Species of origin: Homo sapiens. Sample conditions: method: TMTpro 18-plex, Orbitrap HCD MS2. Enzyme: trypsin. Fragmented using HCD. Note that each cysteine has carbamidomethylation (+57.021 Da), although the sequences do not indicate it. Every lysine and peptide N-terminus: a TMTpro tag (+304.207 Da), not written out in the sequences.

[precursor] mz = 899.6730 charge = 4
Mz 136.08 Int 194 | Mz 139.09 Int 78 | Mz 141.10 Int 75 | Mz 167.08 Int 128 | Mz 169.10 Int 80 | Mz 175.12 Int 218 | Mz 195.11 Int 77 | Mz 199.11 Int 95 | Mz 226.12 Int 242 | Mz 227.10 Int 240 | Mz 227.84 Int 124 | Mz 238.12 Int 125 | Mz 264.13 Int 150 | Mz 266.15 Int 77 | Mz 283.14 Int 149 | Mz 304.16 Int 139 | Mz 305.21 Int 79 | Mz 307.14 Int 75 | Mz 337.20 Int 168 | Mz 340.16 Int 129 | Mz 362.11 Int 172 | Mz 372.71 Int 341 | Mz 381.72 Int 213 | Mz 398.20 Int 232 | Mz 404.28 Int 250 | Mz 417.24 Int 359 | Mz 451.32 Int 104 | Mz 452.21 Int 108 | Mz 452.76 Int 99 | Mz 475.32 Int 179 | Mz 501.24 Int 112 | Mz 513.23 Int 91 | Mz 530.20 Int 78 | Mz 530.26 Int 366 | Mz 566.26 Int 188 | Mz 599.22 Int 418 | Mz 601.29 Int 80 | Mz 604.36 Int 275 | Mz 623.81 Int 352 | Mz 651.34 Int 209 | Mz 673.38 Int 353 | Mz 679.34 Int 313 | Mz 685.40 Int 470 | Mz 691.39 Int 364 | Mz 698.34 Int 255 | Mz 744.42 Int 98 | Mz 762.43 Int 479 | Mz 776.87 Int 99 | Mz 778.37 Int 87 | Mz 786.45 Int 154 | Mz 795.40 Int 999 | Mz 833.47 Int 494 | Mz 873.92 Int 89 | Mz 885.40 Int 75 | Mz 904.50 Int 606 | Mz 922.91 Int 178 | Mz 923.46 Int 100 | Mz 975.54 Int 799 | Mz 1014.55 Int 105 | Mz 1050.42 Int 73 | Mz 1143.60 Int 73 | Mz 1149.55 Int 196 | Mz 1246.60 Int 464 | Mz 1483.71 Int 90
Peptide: VAESAAAAPQGGPELPPS[+79.9663]PAS[+79.9663]PPEQPPAPEER, 0.99
PTMs: phosphorylation on S18 and phosphorylation on S21; Elemental formula: C144[13C]7H238N38[15N]2O57P2; Share of listed intensity explained: 69%; Source protein: PWWP domain-containing protein 2A (PWWP2A, Q96N64); Neutral mass: 3594.663 Da; Order not fixed by the main ion series: P9-S21, P23-E24, P29-E30
Interpreted peaks:
Mz 136.08 Int 194 = ? | Mz 139.09 Int 78 = ? | Mz 141.10 Int 75 = internal-AP-28 | Mz 167.08 Int 128 = ? | Mz 169.10 Int 80 = internal-AP | Mz 175.12 Int 218 = y1 | Mz 195.11 Int 77 = internal-PP | Mz 199.11 Int 95 = internal-PE-28 | Mz 226.12 Int 242 = internal-PQ | Mz 227.10 Int 240 = internal-PE | Mz 227.84 Int 124 = ? | Mz 238.12 Int 125 = ? | Mz 264.13 Int 150 = ? | Mz 266.15 Int 77 = internal-PPA | Mz 283.14 Int 149 = internal-PQG | Mz 304.16 Int 139 = y2 | Mz 305.21 Int 79 = whole tag | Mz 307.14 Int 75 = ? | Mz 337.20 Int 168 = ? | Mz 340.16 Int 129 = internal-PQGG | Mz 362.11 Int 172 = internal-PPS[+79.9663] | Mz 372.71 Int 341 = ? | Mz 381.72 Int 213 = ? | Mz 398.20 Int 232 = y7(2+) | Mz 404.28 Int 250 = b1 | Mz 417.24 Int 359 = ? | Mz 451.32 Int 104 = ? | Mz 452.21 Int 108 = internal-PPEQ | Mz 452.76 Int 99 = ? | Mz 475.32 Int 179 = b2 | Mz 501.24 Int 112 = ? | Mz 513.23 Int 91 = y4-17 | Mz 530.20 Int 78 = internal-PPS[+79.9663]PA | Mz 530.26 Int 366 = y4 | Mz 566.26 Int 188 = internal-PQGGPE | Mz 599.22 Int 418 = ? | Mz 601.29 Int 80 = y5 | Mz 604.36 Int 275 = b3 | Mz 623.81 Int 352 = y11(2+) | Mz 651.34 Int 209 = ? | Mz 673.38 Int 353 = b4-18 | Mz 679.34 Int 313 = ? | Mz 685.40 Int 470 = ? | Mz 691.39 Int 364 = b4 | Mz 698.34 Int 255 = y6 | Mz 744.42 Int 98 = b5-18 | Mz 762.43 Int 479 = b5 | Mz 776.87 Int 99 = ? | Mz 778.37 Int 87 = y7-17 | Mz 786.45 Int 154 = ? | Mz 795.40 Int 999 = y7 | Mz 833.47 Int 494 = b6 | Mz 873.92 Int 89 = ? | Mz 885.40 Int 75 = ? | Mz 904.50 Int 606 = b7 | Mz 922.91 Int 178 = y17-98(2+) | Mz 923.46 Int 100 = y8 | Mz 975.54 Int 799 = b8 | Mz 1014.55 Int 105 = ? | Mz 1050.42 Int 73 = ? | Mz 1143.60 Int 73 = ? | Mz 1149.55 Int 196 = y10 | Mz 1246.60 Int 464 = y11 | Mz 1483.71 Int 90 = y14-98